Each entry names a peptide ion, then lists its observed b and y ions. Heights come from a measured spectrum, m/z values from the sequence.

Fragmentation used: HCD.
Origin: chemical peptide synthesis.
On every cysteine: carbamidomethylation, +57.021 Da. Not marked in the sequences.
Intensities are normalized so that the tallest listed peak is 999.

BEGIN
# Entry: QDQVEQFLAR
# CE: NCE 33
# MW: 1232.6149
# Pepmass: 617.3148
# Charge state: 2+
Peak m/z	Abundance	annotation
175.119	284	y1
244.093	287	b2
246.156	256	y2
359.240	225	y3
372.151	190	b3
471.220	25	b4
506.309	338	y4
634.367	477	y5
763.410	999	y6
862.478	462	y7
990.537	267	y8
1105.564	133	y9
END

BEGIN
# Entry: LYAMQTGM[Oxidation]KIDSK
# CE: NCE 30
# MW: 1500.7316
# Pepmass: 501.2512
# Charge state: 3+
Peak m/z	Abundance	annotation
147.113	134	y1
175.090	185	y3++
234.145	732	y2
277.155	289	b2
348.192	80	b3
349.172	111	y3
448.231	63	y8++
462.256	58	y4
512.261	136	y9++
577.781	409	y10++
590.351	36	y5
613.299	999	y11++
694.831	522	y12++
794.408	194	y7
895.455	321	y8
1023.514	116	y9
1040.490	24	b9
1154.554	24	y10
END

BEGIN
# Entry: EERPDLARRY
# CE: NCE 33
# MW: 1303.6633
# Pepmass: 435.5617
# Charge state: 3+
Peak m/z	Abundance	annotation
182.081	61	y1
247.645	7	y3++
259.092	7	b2
283.164	12	y4++
339.706	999	y5++
415.194	56	b3
445.746	474	y7++
484.251	31	b8++
562.302	17	b9++
627.273	425	b5
740.357	8	b6
END

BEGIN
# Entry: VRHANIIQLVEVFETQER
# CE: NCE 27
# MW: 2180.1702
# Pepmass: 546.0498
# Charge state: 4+
Peak m/z	Abundance	annotation
175.119	44	y1
267.138	29	y4++
289.662	29	b5++
304.162	57	y2
311.519	26	b8+++
331.659	10	y5++
346.204	65	b6++
349.214	15	b9+++
382.237	57	b10+++
393.236	9	b3
402.746	64	b7++
405.193	157	y6++
425.251	38	b11+++
432.220	113	y3
454.727	41	y7++
458.273	16	b12+++
466.775	759	b8++
507.296	13	b13+++
523.317	933	b9++
533.268	425	y4
572.851	351	b10++
578.316	19	b5
637.372	999	b11++
662.310	465	y5
686.907	290	b12++
691.400	75	b6
760.441	49	b13++
804.484	80	b7
809.379	545	y6
824.962	27	b14++
908.447	126	y7
932.542	79	b8
1037.490	165	y8
1045.626	36	b9
1144.695	10	b10
1273.738	13	b11
END

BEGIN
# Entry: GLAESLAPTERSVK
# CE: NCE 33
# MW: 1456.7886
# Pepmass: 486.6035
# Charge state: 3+
Peak m/z	Abundance	annotation
147.113	68	y1
171.113	327	b2
242.150	82	b3
360.206	7	y6++
371.193	9	b4
408.732	394	y7++
444.251	251	y8++
489.314	38	y4
500.793	53	y9++
544.309	176	y10++
608.830	84	y11++
618.357	27	y5
642.346	18	b7
644.349	226	y12++
719.405	81	y6
816.457	999	y7
887.495	338	y8
1000.579	42	y9
1087.611	78	y10
END

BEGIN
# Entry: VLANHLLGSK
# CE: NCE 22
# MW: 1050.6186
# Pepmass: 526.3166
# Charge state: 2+
Peak m/z	Abundance	annotation
147.113	59	y1
213.160	378	b2
234.145	17	y2
284.197	82	b3
291.166	145	y3
384.722	48	y7++
398.240	18	b4
404.250	72	y4
420.240	576	y8++
476.782	580	y9++
535.299	47	b5
648.383	80	b6
654.393	119	y6
761.467	114	b7
768.436	221	y7
818.488	20	b8
839.473	999	y8
905.520	58	b9
952.557	71	y9
END

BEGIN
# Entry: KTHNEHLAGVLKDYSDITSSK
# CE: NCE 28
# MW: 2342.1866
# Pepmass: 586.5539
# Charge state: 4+
Peak m/z	Abundance	annotation
147.113	435	y1
230.150	88	b2
234.145	170	y2
321.177	154	y3
374.180	582	b6++
422.225	335	y4
430.722	668	b7++
466.241	377	b8++
481.928	319	b13+++
494.752	183	b9++
495.259	116	y14+++
535.309	238	y5
536.283	223	b14+++
544.286	503	b10++
565.293	117	b15+++
572.280	242	y10++
578.640	76	y16+++
600.828	379	b11++
603.636	213	b16+++
610.294	89	b5
628.822	138	y11++
641.330	75	b17+++
650.336	259	y6
659.669	118	y18+++
664.875	78	b12++
678.356	91	y12++
705.355	548	y19+++
706.867	579	y13++
722.389	105	b13++
733.034	149	b20+++
737.368	501	y7
739.038	695	y20+++
742.386	999	y14++
747.353	244	b6
798.928	311	y15++
867.457	71	y16++
900.431	254	y8
904.950	89	b16++
989.000	140	y18++
1015.458	380	y9
1143.553	89	y10
END

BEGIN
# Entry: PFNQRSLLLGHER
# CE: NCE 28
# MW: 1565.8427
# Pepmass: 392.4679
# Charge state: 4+
Peak m/z	Abundance	annotation
175.119	128	y1
221.114	327	y3++
245.128	56	b2
249.625	217	y4++
304.162	251	y2
306.167	162	y5++
322.169	30	b5++
359.171	15	b3
362.709	72	y6++
365.685	82	b6++
403.567	19	y10+++
421.903	22	b11+++
422.227	280	b7++
441.220	223	y3
441.581	206	y11+++
462.767	16	y8++
478.769	169	b8++
490.604	465	y12+++
498.242	999	y4
540.817	27	y9++
563.822	17	b10++
604.847	144	y10++
611.326	519	y5
661.868	248	y11++
724.410	115	y6
730.363	19	b6
837.494	16	y7
843.447	92	b7
956.531	43	b8
END

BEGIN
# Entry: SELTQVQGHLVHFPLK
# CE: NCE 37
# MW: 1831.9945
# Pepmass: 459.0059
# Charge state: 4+
Peak m/z	Abundance	annotation
147.113	529	y1
217.082	853	b2
260.197	271	y2
321.192	31	y5++
330.166	102	b3
357.250	999	y3
431.214	60	b4
495.798	96	y8++
504.318	337	y4
524.309	118	y9++
588.338	61	y10++
637.872	116	y11++
641.377	195	y5
740.445	198	y6
752.425	47	y13++
853.529	169	y7
990.588	40	y8
1047.610	123	y9
1175.668	33	y10
END

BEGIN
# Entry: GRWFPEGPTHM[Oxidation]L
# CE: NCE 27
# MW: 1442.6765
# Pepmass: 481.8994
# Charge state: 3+
Peak m/z	Abundance	annotation
132.102	105	y1
214.130	30	b2
279.137	47	y2
307.652	211	y5++
322.669	279	b5++
336.163	170	y6++
387.190	93	b6++
400.209	50	b3
415.701	84	b7++
416.196	126	y3
449.210	167	y8++
517.244	92	y4
547.278	999	b4
614.297	253	y5
644.330	12	b5
671.318	541	y6
773.373	236	b6
800.361	105	y7
830.394	144	b7
897.413	62	y8
END